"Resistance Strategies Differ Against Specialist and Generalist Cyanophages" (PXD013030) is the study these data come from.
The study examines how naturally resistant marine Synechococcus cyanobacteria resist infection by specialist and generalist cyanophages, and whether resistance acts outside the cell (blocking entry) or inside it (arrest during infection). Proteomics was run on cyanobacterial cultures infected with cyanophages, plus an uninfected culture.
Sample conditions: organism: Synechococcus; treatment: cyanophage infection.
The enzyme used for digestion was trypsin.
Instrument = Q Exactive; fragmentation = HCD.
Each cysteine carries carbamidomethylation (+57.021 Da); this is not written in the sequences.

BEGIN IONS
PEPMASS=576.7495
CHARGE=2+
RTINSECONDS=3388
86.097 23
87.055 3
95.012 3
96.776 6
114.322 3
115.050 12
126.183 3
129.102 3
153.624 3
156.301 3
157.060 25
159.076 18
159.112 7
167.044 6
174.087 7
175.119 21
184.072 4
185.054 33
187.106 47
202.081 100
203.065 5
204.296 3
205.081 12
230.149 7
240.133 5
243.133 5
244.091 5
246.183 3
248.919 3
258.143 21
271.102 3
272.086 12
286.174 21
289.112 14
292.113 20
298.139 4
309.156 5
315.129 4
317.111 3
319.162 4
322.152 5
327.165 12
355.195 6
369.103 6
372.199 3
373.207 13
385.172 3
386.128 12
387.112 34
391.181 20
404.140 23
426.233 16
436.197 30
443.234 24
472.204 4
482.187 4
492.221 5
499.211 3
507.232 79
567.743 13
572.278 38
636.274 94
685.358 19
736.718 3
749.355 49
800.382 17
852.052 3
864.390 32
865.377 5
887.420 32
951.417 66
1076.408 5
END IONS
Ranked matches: {"SNSDLEANM[Oxidation]R": "99%"}
PTMs: oxidation on M9 | Theoretical neutral mass: 1151.4877 Da | Precursor mass error: -2.8 ppm | Explained intensity: 69% | Cleavages seen: 8 of 9 | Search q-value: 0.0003 | Measured neutral mass: 1151.484 Da | Order not shown by the fragments: S1-N2
Fragment ions:
- y1, 175.119
- y2, 322.152
- y3, 436.197
- y4, 507.232
- y5, 636.274
- y6, 749.355
- y7, 864.390
- y8, 951.417
- b2, 202.081
- b3, 289.112
- b4, 404.140
- y3-CH4SO, 372.199
- y4-CH4SO, 443.234
- y5-CH4SO, 572.278
- y6-CH4SO, 685.358
- y7-CH4SO, 800.382
- y8-CH4SO, 887.420
- b2-H2O, 184.072
- b2-NH3, 185.054
- b3-H2O, 271.102
- b3-NH3, 272.086
- b4-H2O, 386.128
- b4-NH3, 387.112
- b5-H2O, 499.211
- a2, 174.087
- prec-H2O²⁺, 567.743
- int. SD, 203.065
- int. LE, 243.133
- int. EAN, 315.129
- imm L/I, 86.097
- imm N, 87.055